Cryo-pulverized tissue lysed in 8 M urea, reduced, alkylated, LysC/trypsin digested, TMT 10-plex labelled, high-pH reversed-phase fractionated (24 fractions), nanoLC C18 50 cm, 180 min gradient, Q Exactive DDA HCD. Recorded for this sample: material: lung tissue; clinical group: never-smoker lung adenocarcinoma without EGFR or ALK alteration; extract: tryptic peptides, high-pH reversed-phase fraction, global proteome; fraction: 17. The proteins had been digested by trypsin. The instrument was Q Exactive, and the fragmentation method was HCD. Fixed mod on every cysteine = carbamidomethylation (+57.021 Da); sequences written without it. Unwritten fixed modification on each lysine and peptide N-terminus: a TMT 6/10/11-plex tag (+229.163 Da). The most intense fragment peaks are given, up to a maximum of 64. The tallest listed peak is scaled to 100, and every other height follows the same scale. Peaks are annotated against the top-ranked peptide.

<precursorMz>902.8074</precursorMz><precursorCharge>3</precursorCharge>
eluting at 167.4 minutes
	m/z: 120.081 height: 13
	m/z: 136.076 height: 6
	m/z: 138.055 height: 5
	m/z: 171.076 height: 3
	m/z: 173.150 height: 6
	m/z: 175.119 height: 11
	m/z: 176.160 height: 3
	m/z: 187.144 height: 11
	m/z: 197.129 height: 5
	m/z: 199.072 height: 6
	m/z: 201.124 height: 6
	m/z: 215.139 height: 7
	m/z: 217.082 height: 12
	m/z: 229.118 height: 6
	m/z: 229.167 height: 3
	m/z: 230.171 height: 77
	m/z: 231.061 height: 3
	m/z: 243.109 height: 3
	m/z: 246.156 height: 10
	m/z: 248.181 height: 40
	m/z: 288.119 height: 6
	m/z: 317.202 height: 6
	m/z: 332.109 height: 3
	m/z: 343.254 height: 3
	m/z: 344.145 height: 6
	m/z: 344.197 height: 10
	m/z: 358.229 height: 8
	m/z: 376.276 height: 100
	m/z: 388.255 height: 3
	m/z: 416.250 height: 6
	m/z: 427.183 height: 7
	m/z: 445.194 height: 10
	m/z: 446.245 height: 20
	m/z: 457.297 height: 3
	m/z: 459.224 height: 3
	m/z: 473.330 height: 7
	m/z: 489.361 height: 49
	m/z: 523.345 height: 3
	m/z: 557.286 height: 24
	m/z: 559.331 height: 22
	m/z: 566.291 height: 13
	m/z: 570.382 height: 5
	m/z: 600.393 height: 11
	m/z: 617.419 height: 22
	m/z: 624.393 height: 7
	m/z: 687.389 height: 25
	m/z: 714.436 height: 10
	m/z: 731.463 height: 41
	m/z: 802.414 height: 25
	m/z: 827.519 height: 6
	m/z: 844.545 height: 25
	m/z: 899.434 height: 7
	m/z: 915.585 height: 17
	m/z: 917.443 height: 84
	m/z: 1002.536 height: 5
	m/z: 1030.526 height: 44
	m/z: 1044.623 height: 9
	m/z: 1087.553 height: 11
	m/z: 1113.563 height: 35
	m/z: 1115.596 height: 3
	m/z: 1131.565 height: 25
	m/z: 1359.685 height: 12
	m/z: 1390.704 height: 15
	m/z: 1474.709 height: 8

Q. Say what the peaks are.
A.
| m/z | ion |
|---|---|
| 376.28 | y1 +K |
| 489.36 | y2 +L |
| 617.42 | y3 +Q |
| 731.46 | y4 +N |
| 844.55 | y5 +L |
| 915.59 | y6 +A |
| 1044.62 | y7 +E |
| 317.20 | b1 +S |
| 446.25 | b2 +E |
| 559.33 | b3 +L |
| 687.39 | b4 +Q |
| 802.41 | b5 +D |
| 917.44 | b6 +D |
| 1030.53 | b7 +L |
| 1131.57 | b8 +T |
| 1359.69 | b10 +LD |
| 1474.71 | b11 +D |
| 600.39 | y3-17 |
| 714.44 | y4-17 |
| 827.52 | y5-17 |
| 899.43 | b6-18 |
| 1113.56 | b8-18 |
| 1002.54 | a7 |
| 187.14 | int. LT-28 |
| 197.13 | int. LT-18 |
| 199.07 | int. DT-18 |
| 201.12 | int. DL-28 |
| 215.14 | int. LT |
| 217.08 | int. DT |
| 229.12 | int. DL |
| 231.06 | int. DD |
| 243.11 | int. NQ |
| 288.12 | int. SEA |
| 332.11 | int. DDT |
| 344.15 | int. DDL |
| 445.19 | int. DDLT |
| 230.17 | tag ion |

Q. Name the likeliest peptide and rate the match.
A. SELQDDLTLDDTSEALNQLK
Assignment confidence: 0.99

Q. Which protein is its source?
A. Rho GTPase-activating protein 1 (ARHGAP1, Q07960), residues 5 to 24.